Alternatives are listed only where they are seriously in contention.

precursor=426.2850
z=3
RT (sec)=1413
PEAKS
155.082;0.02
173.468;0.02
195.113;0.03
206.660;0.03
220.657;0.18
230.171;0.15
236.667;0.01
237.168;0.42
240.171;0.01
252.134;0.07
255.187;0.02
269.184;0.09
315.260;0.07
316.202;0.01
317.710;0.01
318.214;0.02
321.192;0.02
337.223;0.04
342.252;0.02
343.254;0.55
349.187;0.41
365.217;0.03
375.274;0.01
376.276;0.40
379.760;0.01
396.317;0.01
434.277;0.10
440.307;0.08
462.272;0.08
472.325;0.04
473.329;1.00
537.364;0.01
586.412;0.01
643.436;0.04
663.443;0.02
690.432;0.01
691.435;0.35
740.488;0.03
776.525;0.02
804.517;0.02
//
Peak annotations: y2 473.329, b1 343.254, y2^2 237.168, internal-PPPG 349.187, y1 376.276, b5 691.435, tag ion 230.171, internal-PPPGL 462.272, b2 440.307, internal-PPG 252.134, a1 315.260, y4 643.436, y5 740.488, internal-PPGL 365.217, internal-PP 195.113, b6 804.517, a6 776.525, a5 663.443, internal-PG 155.082, y3 586.412, b3 537.364
Top candidate: [+229.1629]-IPPPGLPK[+229.1629], 99%
Modified residues: a TMT 6/10/11-plex tag on the N-terminus and a TMT 6/10/11-plex tag on K8
Molecular formula: C56[13C]8H107N11[15N]2O13
Calculated mass: 1275.8320 Da
Intensity explained: 85%
Bonds covered: 7 of 7
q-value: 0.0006
Observed mass: 1275.833 Da
Order not shown by the fragments: none

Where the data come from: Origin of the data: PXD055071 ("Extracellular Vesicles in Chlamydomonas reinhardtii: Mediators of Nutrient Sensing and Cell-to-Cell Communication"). This one is from Chlamydomonas reinhardtii. The sample: material: extracellular vesicles from culture medium. The protease here was trypsin. Data were collected with HCD fragmentation on Orbitrap Fusion.